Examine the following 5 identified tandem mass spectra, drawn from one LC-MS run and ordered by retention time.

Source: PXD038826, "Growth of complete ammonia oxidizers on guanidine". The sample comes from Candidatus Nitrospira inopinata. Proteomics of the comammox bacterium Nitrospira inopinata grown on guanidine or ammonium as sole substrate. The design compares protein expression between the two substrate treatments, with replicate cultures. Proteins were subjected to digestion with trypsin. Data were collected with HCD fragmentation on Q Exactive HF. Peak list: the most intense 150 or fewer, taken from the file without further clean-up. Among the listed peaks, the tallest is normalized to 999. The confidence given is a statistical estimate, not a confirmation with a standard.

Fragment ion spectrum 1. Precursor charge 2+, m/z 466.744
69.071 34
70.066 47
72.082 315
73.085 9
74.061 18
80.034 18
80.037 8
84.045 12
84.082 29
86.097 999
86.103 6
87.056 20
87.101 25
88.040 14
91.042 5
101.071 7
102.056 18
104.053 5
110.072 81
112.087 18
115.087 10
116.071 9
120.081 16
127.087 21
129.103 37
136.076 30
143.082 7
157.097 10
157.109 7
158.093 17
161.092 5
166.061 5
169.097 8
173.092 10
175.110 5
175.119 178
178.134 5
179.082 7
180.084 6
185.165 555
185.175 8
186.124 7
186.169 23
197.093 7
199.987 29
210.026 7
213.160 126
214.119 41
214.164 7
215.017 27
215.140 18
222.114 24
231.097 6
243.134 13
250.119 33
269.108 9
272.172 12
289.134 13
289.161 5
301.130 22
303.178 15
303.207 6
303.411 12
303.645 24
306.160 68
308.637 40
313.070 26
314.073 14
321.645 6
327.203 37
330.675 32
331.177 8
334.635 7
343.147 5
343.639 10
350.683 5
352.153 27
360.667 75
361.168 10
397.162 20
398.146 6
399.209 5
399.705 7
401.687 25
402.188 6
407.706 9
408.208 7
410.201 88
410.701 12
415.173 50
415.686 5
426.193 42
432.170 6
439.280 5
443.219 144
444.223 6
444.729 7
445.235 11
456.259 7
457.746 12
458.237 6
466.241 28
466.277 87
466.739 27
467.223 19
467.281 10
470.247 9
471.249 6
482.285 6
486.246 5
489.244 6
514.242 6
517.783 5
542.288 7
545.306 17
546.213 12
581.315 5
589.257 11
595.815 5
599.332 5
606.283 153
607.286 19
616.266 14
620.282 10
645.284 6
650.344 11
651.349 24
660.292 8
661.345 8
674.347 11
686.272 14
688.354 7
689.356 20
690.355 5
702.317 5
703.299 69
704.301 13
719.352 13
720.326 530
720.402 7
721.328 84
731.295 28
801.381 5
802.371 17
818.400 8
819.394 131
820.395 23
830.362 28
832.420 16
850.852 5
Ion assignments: y1 175.119 | y2 306.160 | y3 443.219 | y4 606.283 | y4^2 303.645 | y5 720.326 | y5^2 360.667 | y6 819.394 | y6^2 410.201 | b2 213.160 | b3 327.203 | y1-H2O 157.109 | y1-NH3 158.093 | y2-NH3 289.134 | y3-NH3 426.193 | y4-NH3 589.257 | y5-NH3 703.299 | y5-NH3^2 352.153 | y6-NH3 802.371 | y6-NH3^2 401.687 | a2 185.165 | internal VN-CO 186.124 | internal VN 214.119 | internal HM 269.108 | internal YH 301.130 | internal NYH 415.173 | internal YHM 432.170 | internal VNYH 514.242 | internal NYHM 546.213 | V immonium 72.082 | L/I immonium 86.097 | N immonium 87.056 | M immonium 104.053 | H immonium 110.072 | R-NH3 immonium 112.087 | Y immonium 136.076 | V immonium+i 73.085 | L/I immonium+i 87.101 | a2+i 186.169 | b2+i 214.164 | y5^2+i 361.168 | y6-NH3^2+i 402.188 | y6^2+i 410.701 | y3+i 444.223 | y4+i 607.286 | y5-NH3+i 704.301 | y5+i 721.328 | y6+i 820.395
Best match: IVNYHMR, probability 99%
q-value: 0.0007 | Source protein: phosphoserine phosphatase (thrH, A0A0S4KN51) | Order not shown by the fragments: none

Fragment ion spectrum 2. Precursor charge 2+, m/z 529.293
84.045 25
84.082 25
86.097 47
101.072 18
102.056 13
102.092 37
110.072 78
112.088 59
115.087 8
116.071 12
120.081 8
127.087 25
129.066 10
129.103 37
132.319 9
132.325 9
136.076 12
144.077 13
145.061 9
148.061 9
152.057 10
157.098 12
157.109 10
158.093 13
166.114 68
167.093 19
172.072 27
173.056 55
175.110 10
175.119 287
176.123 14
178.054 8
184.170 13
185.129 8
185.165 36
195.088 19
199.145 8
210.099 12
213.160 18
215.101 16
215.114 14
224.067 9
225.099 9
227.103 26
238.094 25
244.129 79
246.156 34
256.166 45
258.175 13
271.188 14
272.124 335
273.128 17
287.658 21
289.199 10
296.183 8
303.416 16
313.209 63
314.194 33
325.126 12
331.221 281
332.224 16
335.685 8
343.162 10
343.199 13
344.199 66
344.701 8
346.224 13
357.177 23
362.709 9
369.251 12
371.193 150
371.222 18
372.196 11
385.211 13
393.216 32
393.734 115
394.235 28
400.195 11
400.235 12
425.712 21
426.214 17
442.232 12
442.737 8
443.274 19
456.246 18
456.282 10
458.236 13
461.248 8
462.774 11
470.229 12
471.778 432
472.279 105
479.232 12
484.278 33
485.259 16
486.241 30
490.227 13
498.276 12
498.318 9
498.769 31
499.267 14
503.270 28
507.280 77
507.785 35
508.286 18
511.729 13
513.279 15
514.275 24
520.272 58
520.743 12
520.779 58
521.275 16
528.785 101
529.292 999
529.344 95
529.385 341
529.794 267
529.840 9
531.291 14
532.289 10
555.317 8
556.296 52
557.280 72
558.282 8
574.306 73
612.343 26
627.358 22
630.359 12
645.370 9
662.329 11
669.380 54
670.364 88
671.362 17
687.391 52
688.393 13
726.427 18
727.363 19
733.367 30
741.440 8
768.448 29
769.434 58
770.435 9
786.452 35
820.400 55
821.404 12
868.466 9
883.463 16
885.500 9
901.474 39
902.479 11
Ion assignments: y1 175.119 | y2 331.221 | y4 503.270 | y5 574.306 | y5^2 287.658 | y6 687.391 | y6^2 344.199 | y7 786.452 | y7^2 393.734 | y9^2 471.778 | b2 173.056 | b3 272.124 | b4 371.193 | b5 484.278 | b6 555.317 | b8 727.363 | b9 883.463 | b9^2 442.232 | y1-H2O 157.109 | y1-NH3 158.093 | y2-H2O 313.209 | y2-NH3 314.194 | y4-H2O 485.259 | y4-NH3 486.241 | y5-H2O 556.296 | y5-NH3 557.280 | y6-H2O 669.380 | y6-NH3 670.364 | y6-NH3^2 335.685 | y7-H2O 768.448 | y7-NH3 769.434 | y9-H2O^2 462.774 | a2 145.061 | a3 244.129 | a4 343.199 | a5 456.282 | p-NH3^2 520.779 | p^2 529.292 | internal AG-CO 101.072 | internal AG 129.066 | internal GV-CO 129.103 | internal GV 157.098 | internal IA 185.129 | internal VI-CO 185.165 | internal VV 199.145 | internal VI 213.160 | internal GVV 256.166 | internal IAGD 357.177 | internal GVVI 369.251 | internal AGDR 400.195 | L/I immonium 86.097 | R-NH3 immonium 112.088 | y1+i 176.123 | b3+i 273.128 | y2+i 332.224 | y6^2+i 344.701 | b4+i 372.196 | y7^2+i 394.235 | b9^2+i 442.737 | y9^2+i 472.279 | p^2+i 529.794 | y5-NH3+i 558.282 | y6-NH3+i 671.362 | y6+i 688.393 | y7-NH3+i 770.435
Best match: DGVVIAGDRR, probability 99%
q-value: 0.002 | Source protein: Proteasome subunit beta (prcB, A0A0S4KUX8) | Order not shown by the fragments: G7-D8

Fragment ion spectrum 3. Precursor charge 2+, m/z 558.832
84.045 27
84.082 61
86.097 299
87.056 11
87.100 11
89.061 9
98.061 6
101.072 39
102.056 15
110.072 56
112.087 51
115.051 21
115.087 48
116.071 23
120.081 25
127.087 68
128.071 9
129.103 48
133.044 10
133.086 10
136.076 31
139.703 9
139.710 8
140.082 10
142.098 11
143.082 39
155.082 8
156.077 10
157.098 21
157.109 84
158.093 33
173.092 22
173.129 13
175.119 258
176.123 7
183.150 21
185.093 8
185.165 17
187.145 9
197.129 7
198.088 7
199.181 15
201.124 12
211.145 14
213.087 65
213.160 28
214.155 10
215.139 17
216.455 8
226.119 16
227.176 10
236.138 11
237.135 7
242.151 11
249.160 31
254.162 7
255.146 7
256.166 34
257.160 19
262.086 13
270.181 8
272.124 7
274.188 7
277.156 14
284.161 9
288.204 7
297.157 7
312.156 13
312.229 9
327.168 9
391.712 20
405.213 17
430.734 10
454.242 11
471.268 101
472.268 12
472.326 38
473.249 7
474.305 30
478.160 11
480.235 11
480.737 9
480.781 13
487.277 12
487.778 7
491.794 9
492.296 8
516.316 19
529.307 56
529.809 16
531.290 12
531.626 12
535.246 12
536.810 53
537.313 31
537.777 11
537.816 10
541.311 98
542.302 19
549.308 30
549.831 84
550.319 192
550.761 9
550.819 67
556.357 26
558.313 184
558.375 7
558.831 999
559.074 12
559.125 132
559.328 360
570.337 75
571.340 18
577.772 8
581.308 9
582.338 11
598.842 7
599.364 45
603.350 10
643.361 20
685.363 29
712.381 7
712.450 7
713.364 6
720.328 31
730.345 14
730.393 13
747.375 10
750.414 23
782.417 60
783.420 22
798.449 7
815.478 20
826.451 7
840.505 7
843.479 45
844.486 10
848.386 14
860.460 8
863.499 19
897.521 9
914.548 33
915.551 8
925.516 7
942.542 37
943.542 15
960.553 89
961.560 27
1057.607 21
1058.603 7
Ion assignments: y1 175.119 | y2 274.188 | y4 474.305 | y5 603.350 | y6 750.414 | y7 863.499 | y8 960.553 | y8^2 480.781 | b2 254.162 | b5 643.361 | b6 730.393 | b7 843.479 | b8 942.542 | y1-H2O 157.109 | y1-NH3 158.093 | y2-NH3 257.160 | b2-NH3 237.135 | b6-H2O 712.381 | b6-NH3 713.364 | b7-NH3 826.451 | b8-NH3 925.516 | a7 815.478 | a8 914.548 | p-H2O^2 549.831 | p-NH3^2 550.319 | p^2 558.831 | E-H2O immonium 84.045 | L/I immonium 86.097 | E immonium 102.056 | R-NH3 immonium 112.087 | F immonium 120.081 | L/I immonium+i 87.100 | y1+i 176.123 | p-NH3^2+i 550.819 | p^2+i 559.328 | b7+i 844.486 | a8+i 915.551 | b8+i 943.542 | y8+i 961.560
Best match: RPLFESLVR, probability 99%
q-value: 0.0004 | Source protein: DNA-3-methyladenine glycosylase II (alkA, A0A0S4KTW9) | Order not shown by the fragments: none

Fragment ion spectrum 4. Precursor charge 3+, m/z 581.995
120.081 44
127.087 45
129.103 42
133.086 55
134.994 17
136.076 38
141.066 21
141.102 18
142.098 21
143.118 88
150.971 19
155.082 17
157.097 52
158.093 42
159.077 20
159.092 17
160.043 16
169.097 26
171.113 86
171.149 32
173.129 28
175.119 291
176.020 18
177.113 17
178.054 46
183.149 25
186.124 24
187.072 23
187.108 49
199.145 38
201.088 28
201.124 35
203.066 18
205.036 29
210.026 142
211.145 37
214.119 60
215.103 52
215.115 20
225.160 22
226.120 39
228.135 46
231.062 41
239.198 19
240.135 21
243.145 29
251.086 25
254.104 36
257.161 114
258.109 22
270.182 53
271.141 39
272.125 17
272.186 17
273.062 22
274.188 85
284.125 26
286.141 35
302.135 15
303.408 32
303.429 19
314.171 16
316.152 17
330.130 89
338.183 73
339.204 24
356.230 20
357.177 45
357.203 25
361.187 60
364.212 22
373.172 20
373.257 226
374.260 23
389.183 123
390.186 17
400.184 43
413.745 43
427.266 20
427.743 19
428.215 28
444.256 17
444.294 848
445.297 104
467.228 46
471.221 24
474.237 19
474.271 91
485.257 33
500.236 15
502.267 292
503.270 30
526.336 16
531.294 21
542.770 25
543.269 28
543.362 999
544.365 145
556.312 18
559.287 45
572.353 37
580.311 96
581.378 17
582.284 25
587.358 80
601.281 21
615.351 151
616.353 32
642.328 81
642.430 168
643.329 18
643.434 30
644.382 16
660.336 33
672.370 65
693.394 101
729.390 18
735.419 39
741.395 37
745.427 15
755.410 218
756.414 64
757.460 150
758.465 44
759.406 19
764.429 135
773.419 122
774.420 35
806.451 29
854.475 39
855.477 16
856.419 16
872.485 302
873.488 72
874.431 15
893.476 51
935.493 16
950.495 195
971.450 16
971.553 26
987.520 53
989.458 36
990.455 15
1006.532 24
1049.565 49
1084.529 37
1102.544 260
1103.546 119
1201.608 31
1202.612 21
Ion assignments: y1 175.119 | y2 274.188 | y3 373.257 | y4 444.294 | y5 543.362 | y5^2 272.186 | y6 642.430 | y7 757.460 | y9 971.553 | b2 211.145 | b4 339.204 | b5 502.267 | b6 615.351 | b7 672.370 | b8 773.419 | b9 872.485 | b10 987.520 | b11 1102.544 | b12 1201.608 | y1-NH3 158.093 | y2-NH3 257.161 | y3-NH3 356.230 | y4-NH3 427.266 | y5-NH3 526.336 | y8-H2O^2 427.743 | y11-H2O^2 556.312 | b8-H2O 755.410 | b9-H2O 854.475 | b11-H2O 1084.529 | a2 183.149 | a5 474.271 | a6 587.358 | a7 644.382 | a8 745.427 | internal GT-H2O 141.066 | internal PA-CO 141.102 | internal IG-CO 143.118 | internal GT 159.077 | internal PA 169.097 | internal IG 171.113 | internal VV-CO 171.149 | internal TV-CO 173.129 | internal VD-CO 187.108 | internal VV 199.145 | internal TV 201.124 | internal DD-CO 203.066 | internal VD 215.103 | internal PAG 226.120 | internal DD 231.062 | internal VVA 270.182 | internal DVV 314.171 | internal TVD 316.152 | internal VDD 330.130 | internal GTVD 373.172 | internal PAGY 389.183 | internal PAGYIG 559.287 | Y immonium 136.076 | y3+i 374.260 | internal PAGY+i 390.186 | y4+i 445.297 | b5+i 503.270 | y5+i 544.365 | b6+i 616.353 | y6+i 643.434 | b8-H2O+i 756.414 | y7+i 758.465 | b8+i 774.420 | b9-H2O+i 855.477 | b9+i 873.488 | b11+i 1103.546 | b12+i 1202.612
Best match: IPAGYIGTVDDVVAVVR, probability 98%
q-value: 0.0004 | Source protein: 3-oxoacyl-(Acyl-carrier-protein) reductase (fabG, A0A0S4KPE4) | Order not shown by the fragments: I1-P2, A3-G4

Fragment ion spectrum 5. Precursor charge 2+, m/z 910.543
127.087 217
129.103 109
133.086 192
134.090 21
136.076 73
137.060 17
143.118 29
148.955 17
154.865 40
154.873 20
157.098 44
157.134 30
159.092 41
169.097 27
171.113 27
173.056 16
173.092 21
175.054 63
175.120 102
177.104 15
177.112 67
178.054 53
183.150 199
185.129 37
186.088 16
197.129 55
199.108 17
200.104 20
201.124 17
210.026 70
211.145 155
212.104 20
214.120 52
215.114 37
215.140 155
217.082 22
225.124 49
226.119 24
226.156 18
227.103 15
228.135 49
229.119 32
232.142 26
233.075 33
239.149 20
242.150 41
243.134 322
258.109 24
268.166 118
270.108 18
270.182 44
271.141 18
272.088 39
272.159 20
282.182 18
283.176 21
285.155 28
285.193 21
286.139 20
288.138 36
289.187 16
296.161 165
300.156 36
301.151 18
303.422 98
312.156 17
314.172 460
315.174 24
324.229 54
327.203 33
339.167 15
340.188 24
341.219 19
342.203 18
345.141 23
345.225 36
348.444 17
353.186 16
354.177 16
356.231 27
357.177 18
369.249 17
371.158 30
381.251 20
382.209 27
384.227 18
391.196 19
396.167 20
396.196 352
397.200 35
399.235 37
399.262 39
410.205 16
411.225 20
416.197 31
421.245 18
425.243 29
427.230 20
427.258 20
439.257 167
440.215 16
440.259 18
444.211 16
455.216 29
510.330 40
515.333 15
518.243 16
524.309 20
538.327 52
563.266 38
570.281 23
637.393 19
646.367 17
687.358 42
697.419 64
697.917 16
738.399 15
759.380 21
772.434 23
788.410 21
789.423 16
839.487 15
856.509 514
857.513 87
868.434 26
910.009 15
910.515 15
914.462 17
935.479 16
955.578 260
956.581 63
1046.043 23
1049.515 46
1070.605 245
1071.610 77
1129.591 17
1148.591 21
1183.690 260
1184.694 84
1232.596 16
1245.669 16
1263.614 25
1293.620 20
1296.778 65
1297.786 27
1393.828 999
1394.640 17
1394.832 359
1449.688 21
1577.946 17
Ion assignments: y1 175.120 | y2 232.142 | y3 345.225 | y5 515.333 | y6 646.367 | y8 856.509 | y9 955.578 | y10 1070.605 | y11 1183.690 | y12 1296.778 | y13 1393.828 | y13^2 697.419 | y15 1577.946 | b2 243.134 | b3 314.172 | b4 427.258 | b5 524.309 | b6 637.393 | y2-NH3 215.114 | y8-NH3 839.487 | b2-H2O 225.124 | b3-H2O 296.161 | a2 215.140 | a4 399.262 | internal AV-CO 143.118 | internal LA-CO 157.134 | internal AV 171.113 | internal LP-CO 183.150 | internal LA 185.129 | internal VP 197.129 | internal LD-CO 201.124 | internal LP 211.145 | internal LD 229.119 | internal VIG 270.182 | internal ALP 282.182 | internal DVP 312.156 | internal LPI 324.229 | internal AVIG 341.219 | internal ILD 342.203 | internal LDVP 425.243 | internal PILD 439.257 | internal PILDV 538.327 | b3+i 315.174 | internal PILD+i 440.259 | y13^2+i 697.917 | y8+i 857.513 | y9+i 956.581 | y10+i 1071.610 | y11+i 1184.694 | y12+i 1297.786 | y13+i 1394.832
Best match: ELALPILDVPLMAVIGR, probability 99%
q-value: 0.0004 | Source protein: Glycogen synthase (glgA, A0A0S4KVH0) | Order not shown by the fragments: E1-L2, P10-L11, A13-V14